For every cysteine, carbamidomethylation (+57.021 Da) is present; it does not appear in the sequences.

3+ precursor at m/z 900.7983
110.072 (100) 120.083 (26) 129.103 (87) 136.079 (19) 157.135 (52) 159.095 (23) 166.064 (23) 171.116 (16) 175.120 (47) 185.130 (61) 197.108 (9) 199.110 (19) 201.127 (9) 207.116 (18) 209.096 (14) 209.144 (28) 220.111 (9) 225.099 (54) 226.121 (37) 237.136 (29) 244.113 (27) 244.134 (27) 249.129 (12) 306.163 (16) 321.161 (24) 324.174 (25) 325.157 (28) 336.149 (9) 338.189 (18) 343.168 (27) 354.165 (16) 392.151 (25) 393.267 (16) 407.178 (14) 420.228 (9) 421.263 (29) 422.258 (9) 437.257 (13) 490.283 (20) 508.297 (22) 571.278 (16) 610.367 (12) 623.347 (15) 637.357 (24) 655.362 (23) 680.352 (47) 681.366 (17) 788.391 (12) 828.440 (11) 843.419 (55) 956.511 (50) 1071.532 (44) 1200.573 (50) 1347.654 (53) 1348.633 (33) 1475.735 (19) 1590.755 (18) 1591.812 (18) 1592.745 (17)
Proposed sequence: AIVHSFPTGSIDKFEDIYGWVYR
Confidence in the match: 99%
Formula: C128H182N30O35; Monoisotopic mass: 2699.3384 Da; Intensity explained: 65%; Cleavages seen: 16 of 22; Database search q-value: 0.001; Peptide ends: one end was not made by the enzyme
Ion assignments:
| m/z | ion |
|---|---|
| 110.07 | imm H |
| 120.08 | imm F |
| 136.08 | imm Y |
| 157.14 | a2 |
| 159.10 | imm W |
| 171.12 | int. PT-28 |
| 175.12 | y1 |
| 185.13 | b2 |
| 199.11 | int. PT |
| 225.10 | int. HS |
| 237.14 | int. VH |
| 321.16 | y2-17 |
| 338.19 | y2 |
| 392.15 | int. FED |
| 407.18 | int. YGW |
| 420.23 | y3-17 |
| 421.26 | b4 |
| 437.26 | y3 |
| 490.28 | b5-18 |
| 508.30 | b5 |
| 571.28 | int. PTGSID |
| 623.35 | y4 |
| 637.36 | b6-18 |
| 655.36 | b6 |
| 680.35 | y5 |
| 843.42 | y6 |
| 956.51 | y7 |
| 1071.53 | y8 |
| 1200.57 | y9 |
| 1347.65 | y10 |
| 1475.74 | y11 |
| 1590.76 | y12 |

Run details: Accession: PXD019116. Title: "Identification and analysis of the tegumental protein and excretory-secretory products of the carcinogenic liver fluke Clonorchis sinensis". The study's record names Rattus norvegicus and Clonorchis sinensis. The sample: time: adult stage. The protease here was trypsin. Instrument of acquisition: LTQ Orbitrap Elite.